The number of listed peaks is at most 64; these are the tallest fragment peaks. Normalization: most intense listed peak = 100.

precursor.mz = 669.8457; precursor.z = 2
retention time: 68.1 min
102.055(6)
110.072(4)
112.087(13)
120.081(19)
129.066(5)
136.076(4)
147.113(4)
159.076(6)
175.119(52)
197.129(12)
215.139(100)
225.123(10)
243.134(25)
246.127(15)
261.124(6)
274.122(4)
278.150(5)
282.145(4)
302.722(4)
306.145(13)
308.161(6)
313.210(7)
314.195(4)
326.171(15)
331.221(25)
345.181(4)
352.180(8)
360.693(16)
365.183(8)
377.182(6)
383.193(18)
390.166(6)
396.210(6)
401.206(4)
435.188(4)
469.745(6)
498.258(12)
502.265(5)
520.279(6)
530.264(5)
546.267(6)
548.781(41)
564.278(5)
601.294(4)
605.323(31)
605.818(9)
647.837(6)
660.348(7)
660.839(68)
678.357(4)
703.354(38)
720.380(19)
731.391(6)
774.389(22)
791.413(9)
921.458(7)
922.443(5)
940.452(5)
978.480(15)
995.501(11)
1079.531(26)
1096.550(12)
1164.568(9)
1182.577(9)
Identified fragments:
175.12 → y1 +R
331.22 → y2 +R
720.38 → y5 +PYE
360.69 → y5^2
791.41 → y6 +A
396.21 → y6^2
469.75 → y7^2 +F
995.50 → y8 +G
498.26 → y8^2
1096.55 → y9 +T
548.78 → y9^2
605.32 → y10^2 +I
243.13 → b2 +EI
401.21 → b4 +TG
1164.57 → b10
313.21 → y2-H2O
314.20 → y2-NH3
703.35 → y5-NH3
352.18 → y5-NH3^2
774.39 → y6-NH3
921.46 → y7-NH3
978.48 → y8-NH3
1079.53 → y9-NH3
225.12 → b2-H2O
326.17 → b3-H2O
383.19 → b4-H2O
530.26 → b5-H2O
601.29 → b6-H2O
102.06 → a1
215.14 → a2
660.84 → p-H2O^2
159.08 → internal TG
261.12 → internal PY
306.15 → internal TGF
377.18 → internal TGFA
390.17 → internal PYE
546.27 → internal PYER
112.09 → immonium R-NH3
120.08 → immonium F
136.08 → immonium Y
Peptide: EITGFAPYERR (firm)
Formula: C60H91N17O18 | Explained intensity: 83% | Protein match: Large ribosomal subunit protein eL36 (rpl-36, P49181) | Organism: Caenorhabditis elegans | Precursor neutral mass: 1337.677 Da | Residues the ladder does not order: P7-E9

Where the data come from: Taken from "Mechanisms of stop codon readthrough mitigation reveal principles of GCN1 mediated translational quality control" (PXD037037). Species in the dataset: Caenorhabditis elegans and Homo sapiens. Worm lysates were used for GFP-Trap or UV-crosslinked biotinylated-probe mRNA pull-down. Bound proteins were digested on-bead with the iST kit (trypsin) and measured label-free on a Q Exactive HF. Digestion: trypsin. How were the spectra acquired? On Q Exactive HF, using HCD.